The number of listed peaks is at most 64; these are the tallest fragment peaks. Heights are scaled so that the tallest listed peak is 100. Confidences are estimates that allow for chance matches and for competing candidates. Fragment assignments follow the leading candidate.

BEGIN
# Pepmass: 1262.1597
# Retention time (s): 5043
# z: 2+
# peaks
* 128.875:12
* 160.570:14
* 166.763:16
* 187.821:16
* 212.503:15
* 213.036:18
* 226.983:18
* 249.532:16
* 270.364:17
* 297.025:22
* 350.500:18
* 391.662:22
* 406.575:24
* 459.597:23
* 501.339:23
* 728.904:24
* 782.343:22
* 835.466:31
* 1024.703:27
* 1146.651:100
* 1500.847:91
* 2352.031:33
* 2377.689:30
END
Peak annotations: 501.339 is y5; 782.343 is b7; 835.466 is y8; 1146.651 is y11; 1500.847 is y15
What it could be:
  M[Oxidation]ETLFSGIQPSGIPTIGNYIGALK	0.60
Precursor neutral mass: 2522.305 Da

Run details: The sample material stems from Staphylococcus aureus. Recorded for this sample: extract: insoluble protein fraction, trypsin digest. The sample was digested using trypsin. Instrument for these spectra: Q Exactive.